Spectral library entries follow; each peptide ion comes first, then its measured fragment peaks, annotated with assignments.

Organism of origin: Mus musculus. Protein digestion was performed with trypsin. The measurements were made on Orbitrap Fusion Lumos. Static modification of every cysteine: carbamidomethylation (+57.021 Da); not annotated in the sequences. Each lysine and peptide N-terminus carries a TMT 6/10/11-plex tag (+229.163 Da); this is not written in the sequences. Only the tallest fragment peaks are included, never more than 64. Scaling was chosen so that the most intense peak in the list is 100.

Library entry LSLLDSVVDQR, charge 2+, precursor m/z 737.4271
101.081(2%)
103.564(2%)
104.298(2%)
104.500(2%)
105.760(2%)
106.537(2%)
108.266(2%)
112.406(2%)
113.115(2%)
114.169(2%)
117.734(2%)
117.891(2%)
118.331(2%)
120.900(3%)
125.377(3%)
134.491(2%)
142.240(3%)
148.003(4%)
148.019(20%)
152.195(3%)
158.092(3%) (y1-NH3)
174.052(3%)
175.119(13%) (y1)
176.652(3%)
177.815(3%)
186.112(3%)
186.815(3%)
188.104(3%)
188.159(3%)
196.089(3%)
211.895(3%)
230.170(36%) (tag ion)
232.891(4%)
248.180(4%)
285.167(7%) (y2-H2O)
303.177(100%) (y2)
309.180(4%)
315.259(12%) (a1)
343.254(17%) (b1)
408.871(4%)
430.285(16%) (b2)
506.783(4%)
515.375(5%) (a3)
543.371(15%) (b3)
656.454(9%) (b4)
703.373(27%) (y6)
728.422(5%) (prec-H2O 2+)
771.481(30%) (b5)
818.398(5%) (y7)
840.502(6%) (b6-H2O)
858.512(16%) (b6)
929.229(4%)
929.590(5%) (a7)
939.570(8%) (b7-H2O)
957.579(7%) (b7)
990.754(4%)
1056.647(6%) (b8)
1131.598(14%) (y10)
1171.678(27%) (b9)
1316.727(11%)
Posterior probability: 99%

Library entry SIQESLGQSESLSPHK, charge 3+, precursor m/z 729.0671
110.071(17%) (Imm-H)
120.081(9%)
156.076(35%)
175.156(8%)
185.092(8%) (internal SP)
199.071(6%)
201.123(8%) (internal SL)
207.124(7%) (internal PH-CO)
228.097(6%)
230.162(7%)
230.170(95%) (tag ion)
235.119(52%) (internal PH)
248.180(7%)
253.129(64%)
289.162(10%)
289.207(10%) (a1)
315.259(11%)
317.202(21%) (b1)
330.080(5%)
343.254(11%)
349.714(8%)
350.146(10%)
376.275(78%) (y1)
413.145(9%)
430.285(15%) (b2)
431.155(13%)
437.213(23%)
447.313(8%)
472.768(8%)
472.987(6%)
506.316(6%)
513.334(93%) (y2)
530.349(7%) (a3)
558.345(25%) (b3)
571.306(6%)
610.386(100%) (y3)
635.360(7%)
659.355(7%)
659.392(6%) (a4)
687.387(33%) (b4)
697.418(22%) (y4)
723.393(7%) (prec-NH3 3+)
732.410(6%)
742.395(12%)
746.425(8%) (a5)
756.408(37%) (b5-H2O)
760.405(21%)
774.419(47%) (b5)
822.455(11%)
859.508(9%) (a6)
869.494(10%) (b6-H2O)
879.477(10%)
887.503(28%) (b6)
890.465(5%)
897.535(12%) (y6)
907.472(24%)
944.525(22%) (b7)
993.564(10%)
1020.554(12%)
1021.559(30%)
1072.582(14%) (b8)
1177.644(6%)
1300.683(12%)
1357.683(5%) (b11-H2O)
Posterior probability: 99%